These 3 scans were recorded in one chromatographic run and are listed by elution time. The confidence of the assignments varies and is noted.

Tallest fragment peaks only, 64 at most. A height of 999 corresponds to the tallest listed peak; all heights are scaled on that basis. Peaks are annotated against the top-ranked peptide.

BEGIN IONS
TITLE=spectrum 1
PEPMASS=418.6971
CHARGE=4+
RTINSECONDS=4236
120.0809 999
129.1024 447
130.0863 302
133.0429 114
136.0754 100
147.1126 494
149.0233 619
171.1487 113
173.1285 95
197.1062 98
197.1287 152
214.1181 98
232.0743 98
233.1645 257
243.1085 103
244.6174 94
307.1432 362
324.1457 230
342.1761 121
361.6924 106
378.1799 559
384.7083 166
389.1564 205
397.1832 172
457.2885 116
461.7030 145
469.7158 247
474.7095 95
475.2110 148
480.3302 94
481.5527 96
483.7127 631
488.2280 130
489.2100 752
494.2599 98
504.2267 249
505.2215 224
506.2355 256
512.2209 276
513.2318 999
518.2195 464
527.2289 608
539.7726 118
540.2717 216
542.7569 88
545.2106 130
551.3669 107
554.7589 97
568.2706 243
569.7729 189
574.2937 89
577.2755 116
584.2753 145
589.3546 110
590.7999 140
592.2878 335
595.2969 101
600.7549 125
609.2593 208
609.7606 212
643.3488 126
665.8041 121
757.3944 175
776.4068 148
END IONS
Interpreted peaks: y1-H2O (129.1024); y1-NH3 (130.0863); imm(C(cam)) (133.0429); y1 (147.1126); b2 (214.1181); y2 (307.1432); b3 (342.1761); y3 (378.1799); y4-H2O (488.2280); y4-NH3 (489.2100); y4 (506.2355); y11^2 (609.2593); y11^2 isotope (609.7606); y12^2 (665.8041)
Best match: VNQIGSVTESLQAC[+57.0215]K plus a calcium ion in place of two protons (+37.947 Da), site not determined
Match probability: 45%
Competing matches: VNQIGSVTESIQAC[+57.0215]K + a calcium ion in place of two protons (+37.947 Da) (site open) (confidence 45%)

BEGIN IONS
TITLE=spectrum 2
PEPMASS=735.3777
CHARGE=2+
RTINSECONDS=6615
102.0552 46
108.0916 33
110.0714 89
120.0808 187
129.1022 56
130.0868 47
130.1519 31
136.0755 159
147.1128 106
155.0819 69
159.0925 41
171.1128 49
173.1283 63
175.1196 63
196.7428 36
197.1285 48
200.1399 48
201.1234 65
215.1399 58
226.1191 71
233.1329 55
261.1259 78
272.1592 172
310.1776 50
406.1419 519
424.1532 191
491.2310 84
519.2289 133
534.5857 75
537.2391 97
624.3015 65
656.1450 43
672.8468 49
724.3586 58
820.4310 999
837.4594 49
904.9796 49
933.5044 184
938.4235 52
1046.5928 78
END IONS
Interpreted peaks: a1 (102.0552); imm(F) (120.0808); y1 (175.1196); int(PV) (197.1285); int(M[+15.9949]I-CO) (233.1329); int(M[+15.9949]I) (261.1259); b3-H2O (406.1419); b3 (424.1532); b4-H2O (519.2289); b4 (537.2391); y6 (624.3015); y8 (820.4310); y9 (933.5044); y10 (1046.5928)
Best match: EFM[+15.9949]ILPVGASSFR
Match probability: 85%
Competing matches: none of these (confidence 15%)

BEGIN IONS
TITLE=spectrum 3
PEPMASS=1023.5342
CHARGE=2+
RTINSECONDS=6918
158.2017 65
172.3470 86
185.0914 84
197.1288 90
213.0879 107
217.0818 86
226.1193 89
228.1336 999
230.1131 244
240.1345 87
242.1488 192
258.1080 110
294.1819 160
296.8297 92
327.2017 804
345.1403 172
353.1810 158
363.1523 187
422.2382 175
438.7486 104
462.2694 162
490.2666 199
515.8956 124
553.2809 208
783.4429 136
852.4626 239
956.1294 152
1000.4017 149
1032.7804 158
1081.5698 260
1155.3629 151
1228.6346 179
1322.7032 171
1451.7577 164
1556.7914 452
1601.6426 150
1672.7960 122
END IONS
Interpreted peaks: int(PV) (197.1288); y2-H2O (217.0818); b2 (228.1336); int(TQ) (230.1131); int(QL) (242.1488); int(QE) (258.1080); int(PPV) (294.1819); b3 (327.2017); y3-H2O (345.1403); y3 (363.1523); int(PPVGA) (422.2382); a4 (462.2694); b4 (490.2666); int(PPVGAM) (553.2809); b7 (783.4429); b12 (1228.6346); y15 (1556.7914)
Best match: VQVYPPVGAMSVLTQLQES
Match probability: 90%

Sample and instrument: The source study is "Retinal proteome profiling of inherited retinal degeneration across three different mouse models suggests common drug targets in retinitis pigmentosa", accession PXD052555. Sample origin: Mus musculus. Digested with trypsin. For these measurements the instrument was Q Exactive and fragmentation was done by HCD.